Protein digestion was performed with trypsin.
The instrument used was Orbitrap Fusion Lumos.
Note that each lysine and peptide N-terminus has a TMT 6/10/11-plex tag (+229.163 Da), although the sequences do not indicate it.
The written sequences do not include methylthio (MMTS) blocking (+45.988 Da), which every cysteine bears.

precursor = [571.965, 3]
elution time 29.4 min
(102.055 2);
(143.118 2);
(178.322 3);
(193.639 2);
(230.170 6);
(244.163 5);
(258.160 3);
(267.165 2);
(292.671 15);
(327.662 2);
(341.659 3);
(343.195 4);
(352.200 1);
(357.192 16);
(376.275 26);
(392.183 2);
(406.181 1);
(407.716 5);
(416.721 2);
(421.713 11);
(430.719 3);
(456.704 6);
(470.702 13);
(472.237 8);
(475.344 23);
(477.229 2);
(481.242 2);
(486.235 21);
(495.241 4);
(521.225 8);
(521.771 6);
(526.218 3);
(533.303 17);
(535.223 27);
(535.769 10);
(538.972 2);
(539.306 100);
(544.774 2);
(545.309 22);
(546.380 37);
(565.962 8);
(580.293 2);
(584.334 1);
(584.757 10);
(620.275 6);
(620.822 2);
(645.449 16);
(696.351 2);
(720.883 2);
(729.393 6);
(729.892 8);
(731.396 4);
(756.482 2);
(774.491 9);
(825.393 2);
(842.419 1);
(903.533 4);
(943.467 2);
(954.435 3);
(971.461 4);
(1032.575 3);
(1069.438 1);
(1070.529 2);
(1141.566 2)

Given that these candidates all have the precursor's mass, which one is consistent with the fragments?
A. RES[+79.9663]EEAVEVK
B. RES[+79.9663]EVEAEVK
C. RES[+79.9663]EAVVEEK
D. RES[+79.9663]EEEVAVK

D
Series b and y, matched ions: 11 for A, 9 for B, 7 for C and 16 for D.

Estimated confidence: very high, 99%
Peak assignments: 102.06 (immonium E) | 193.64 (b1++) | 230.17 (cleaved tag) | 258.16 (b2++) | 292.67 (b3-H3PO4++) | 341.66 (b3++) | 357.19 (b4-H3PO4++) | 376.28 (y1+) | 406.18 (b4++) | 421.71 (b5-H3PO4++) | 470.70 (b5++) | 475.34 (y2+) | 486.24 (b6-H3PO4++) | 526.22 (b6-H2O++) | 535.22 (b6++) | 535.77 (b7-H3PO4++) | 539.31 (p-H3PO4+++) | 546.38 (y3+) | 565.96 (p-H2O+++) | 584.33 (b3-H3PO4+) | 584.76 (b7++) | 620.28 (b8++) | 620.82 (b9-H3PO4++) | 645.45 (y4+) | 756.48 (y5-H2O+) | 774.49 (y5+) | 842.42 (b5-H3PO4+) | 903.53 (y6+) | 971.46 (b6-H3PO4+) | 1032.58 (y7+) | 1069.44 (b6+) | 1070.53 (b7-H3PO4+) | 1141.57 (b8-H3PO4+)